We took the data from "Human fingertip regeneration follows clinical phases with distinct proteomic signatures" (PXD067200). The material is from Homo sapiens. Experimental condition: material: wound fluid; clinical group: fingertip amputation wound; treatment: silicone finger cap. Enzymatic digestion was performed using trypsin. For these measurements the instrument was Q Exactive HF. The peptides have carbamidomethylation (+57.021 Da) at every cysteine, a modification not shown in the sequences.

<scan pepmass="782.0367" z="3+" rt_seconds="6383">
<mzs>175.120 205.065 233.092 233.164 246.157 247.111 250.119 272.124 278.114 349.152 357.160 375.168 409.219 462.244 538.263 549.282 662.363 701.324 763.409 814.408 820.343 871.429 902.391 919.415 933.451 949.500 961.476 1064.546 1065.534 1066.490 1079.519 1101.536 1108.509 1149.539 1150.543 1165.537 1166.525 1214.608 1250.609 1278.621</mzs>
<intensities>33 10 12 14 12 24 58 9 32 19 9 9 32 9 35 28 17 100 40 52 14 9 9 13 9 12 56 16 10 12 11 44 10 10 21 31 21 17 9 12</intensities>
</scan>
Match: NYAEAK(+27.99)DVFLGM(+15.99)FLYEYAR (90%)
Intensity explained: 66%; Cleavages seen: 14 of 18; From protein: Albumin (ALB, P02768); Precursor neutral mass: 2343.088 Da
Annotation:
| m/z | ion |
|---|---|
| 175.120 | y1+ |
| 205.065 | internal GM(+15.99) |
| 246.157 | y2+ |
| 250.119 | a2+ |
| 272.124 | internal K(+27.99)D |
| 278.114 | b2+ |
| 349.152 | b3+ |
| 409.219 | y3+ |
| 538.263 | y4+ |
| 701.324 | y5+ |
| 814.408 | y6+ |
| 820.343 | b7+ |
| 902.391 | b8-NH3+ |
| 919.415 | b8+ |
| 961.476 | y7+ |
| 1066.490 | b9+ |
| 1101.536 | y9-CH4SO+ |
| 1108.509 | y8+ |
| 1165.537 | y9+ |
| 1278.621 | y10+ |